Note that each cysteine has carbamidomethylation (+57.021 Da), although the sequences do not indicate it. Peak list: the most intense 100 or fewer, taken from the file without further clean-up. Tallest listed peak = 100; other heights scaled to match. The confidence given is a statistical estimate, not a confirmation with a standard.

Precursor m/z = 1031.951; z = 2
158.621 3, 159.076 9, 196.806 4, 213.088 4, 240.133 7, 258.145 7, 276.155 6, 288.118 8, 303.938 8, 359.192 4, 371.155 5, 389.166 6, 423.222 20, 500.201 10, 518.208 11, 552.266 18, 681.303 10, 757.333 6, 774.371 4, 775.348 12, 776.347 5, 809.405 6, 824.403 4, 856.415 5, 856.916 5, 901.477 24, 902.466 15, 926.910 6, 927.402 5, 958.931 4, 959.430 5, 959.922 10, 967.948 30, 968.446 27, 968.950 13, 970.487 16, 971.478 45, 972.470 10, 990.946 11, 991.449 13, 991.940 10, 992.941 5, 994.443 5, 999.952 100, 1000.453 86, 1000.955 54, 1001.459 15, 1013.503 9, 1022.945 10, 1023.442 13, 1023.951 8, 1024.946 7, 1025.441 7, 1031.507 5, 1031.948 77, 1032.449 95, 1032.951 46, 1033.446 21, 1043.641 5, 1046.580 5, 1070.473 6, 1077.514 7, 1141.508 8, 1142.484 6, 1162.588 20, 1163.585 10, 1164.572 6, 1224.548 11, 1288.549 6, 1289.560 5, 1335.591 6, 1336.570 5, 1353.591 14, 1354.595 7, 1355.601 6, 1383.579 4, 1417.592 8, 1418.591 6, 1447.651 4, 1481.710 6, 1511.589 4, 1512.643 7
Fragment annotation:
276.155: y2 +EK
423.222: y3 +F
552.266: y4 +E
681.303: y5 +E
809.405: y6 +K
1070.473: y8 +NM[+15.9949]
1141.508: y9 +A
1288.549: y10 +M[+15.9949]
1417.592: y11 +E
159.076: b2 +SA
288.118: b3 +E
389.166: b4 +T
518.208: b5 +E
775.348: b7 +KE
258.145: y2-H2O
1077.514: y9-CH4SO
1224.548: y10-CH4SO
1353.591: y11-CH4SO
371.155: b4-H2O
500.201: b5-H2O
757.333: b7-H2O
999.952: precursor-CH4SO^2
1022.945: precursor-H2O^2
1031.948: precursor^2
359.192: internal TEK
776.347: b7 13C
1000.453: precursor-CH4SO^2 13C
1000.955: precursor-CH4SO^2 13C2
1001.459: precursor-CH4SO^2 13C3
1023.442: precursor-H2O^2 13C
1023.951: precursor-H2O^2 13C2
1032.449: precursor^2 13C
1032.951: precursor^2 13C2
1033.446: precursor^2 13C3
1289.560: y10 13C
1354.595: y11-CH4SO 13C
1355.601: y11-CH4SO 13C2
1418.591: y11 13C
Interpretation: SAETEKEM[+15.9949]ANM[+15.9949]KEEFEK
ID confidence: 99%
Formula: C84H135N21O35S2
Calculated monoisotopic mass: 2061.8871 Da
Explained intensity: 65%
Cleavages seen: 13 of 16
From protein: Myosin-1 (Myh1, Q5SX40)
Residues: 849-865
Residues the ladder does not order: S1-A2, N10-M11, E16-K17

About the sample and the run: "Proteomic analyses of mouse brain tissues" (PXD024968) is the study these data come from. Taxon: Mus musculus. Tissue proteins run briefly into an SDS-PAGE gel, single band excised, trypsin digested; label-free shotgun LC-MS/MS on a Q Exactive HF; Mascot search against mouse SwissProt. Enzyme used for proteolysis: trypsin. Fragmentation was carried out by HCD, with Q Exactive HF as the instrument.